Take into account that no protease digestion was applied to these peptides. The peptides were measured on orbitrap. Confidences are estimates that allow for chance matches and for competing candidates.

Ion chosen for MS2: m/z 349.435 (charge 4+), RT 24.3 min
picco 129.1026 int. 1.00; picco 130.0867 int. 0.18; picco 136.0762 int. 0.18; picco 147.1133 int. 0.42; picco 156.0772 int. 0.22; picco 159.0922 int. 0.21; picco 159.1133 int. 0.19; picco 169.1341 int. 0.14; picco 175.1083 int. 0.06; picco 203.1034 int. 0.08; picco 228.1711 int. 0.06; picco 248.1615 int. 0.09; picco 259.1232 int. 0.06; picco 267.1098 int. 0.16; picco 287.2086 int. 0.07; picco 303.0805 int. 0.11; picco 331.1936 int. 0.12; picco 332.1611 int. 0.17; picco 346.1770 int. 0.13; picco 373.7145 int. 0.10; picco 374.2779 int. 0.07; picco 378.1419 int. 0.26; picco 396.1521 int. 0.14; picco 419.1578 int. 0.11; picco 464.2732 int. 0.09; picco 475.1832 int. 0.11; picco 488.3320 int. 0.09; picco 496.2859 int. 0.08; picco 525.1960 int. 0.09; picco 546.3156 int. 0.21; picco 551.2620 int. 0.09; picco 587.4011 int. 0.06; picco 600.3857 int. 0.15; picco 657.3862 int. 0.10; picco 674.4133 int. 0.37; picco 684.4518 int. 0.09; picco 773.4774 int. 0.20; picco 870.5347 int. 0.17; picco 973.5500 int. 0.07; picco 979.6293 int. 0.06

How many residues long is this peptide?
Residues: 11.

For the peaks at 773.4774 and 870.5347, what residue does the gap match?
For a gap of 97.0573, the match is proline (P), with residue mass 97.0528.

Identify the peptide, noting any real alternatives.
1) HEEEPVKKRGW | 99%

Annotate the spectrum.
y5 (674.4133), b3-H2O (378.1419), y4 (546.3156), immonium W (159.0922), y6 (773.4774), y7 (870.5347), b2 (267.1098), b3 (396.1521), y5-NH3 (657.3862), b4 (525.1960)

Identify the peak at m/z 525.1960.
The ion observed at m/z 525.1960 is b4. It represents the first 4 residues (HEEE), charge 1+.

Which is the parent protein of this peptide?
SWI/SNF-related matrix-associated actin-dependent regulator of chromatin subfamily E member 1-related (HMG20B, Q9P0W2), residues 46 to 56.